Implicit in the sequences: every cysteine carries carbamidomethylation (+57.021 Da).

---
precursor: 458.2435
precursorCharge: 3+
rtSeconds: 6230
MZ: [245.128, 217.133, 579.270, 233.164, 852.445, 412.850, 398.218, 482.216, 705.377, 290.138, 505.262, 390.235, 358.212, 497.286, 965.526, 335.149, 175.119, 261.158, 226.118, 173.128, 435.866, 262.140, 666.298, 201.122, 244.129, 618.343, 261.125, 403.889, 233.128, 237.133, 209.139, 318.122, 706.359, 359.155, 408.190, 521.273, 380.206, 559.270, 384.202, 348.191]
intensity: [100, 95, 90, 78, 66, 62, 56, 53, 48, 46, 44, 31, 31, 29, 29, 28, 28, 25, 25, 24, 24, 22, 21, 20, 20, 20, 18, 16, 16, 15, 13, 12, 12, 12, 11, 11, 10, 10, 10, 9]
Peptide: YPFIFSLDKDK (99%)
PTMs: none | Elemental formula: C67H97N13O18 | Monoisotopic mass: 1371.7075 Da | Error: +0.9 ppm | Bond coverage: 9 of 10 | Protein: SapC protein, putative (SPO2717, Q5LPX9) | Position in protein: 98-108 | Taxon: Ruegeria pomeroyi
Fragment ions: 233.128: a2; 244.129: y2-18; 261.125: b2; 262.140: y2; 348.191: int. IFS; 358.212: int. PFI; 359.155: int. DKD; 390.235: y3; 403.889: y10^3; 408.190: b3; 505.262: y4; 521.273: b4; 618.343: y5; 705.377: y6; 852.445: y7; 965.526: y8

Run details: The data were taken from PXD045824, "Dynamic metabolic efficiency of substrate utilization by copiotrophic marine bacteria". The study's record names Alteromonas macleodii and Ruegeria pomeroyi DSS-3. Recorded for this sample: strain: DSS-3; material: cells; medium: acetate. The proteins had been digested by trypsin. What were the spectra measured on? Orbitrap Fusion.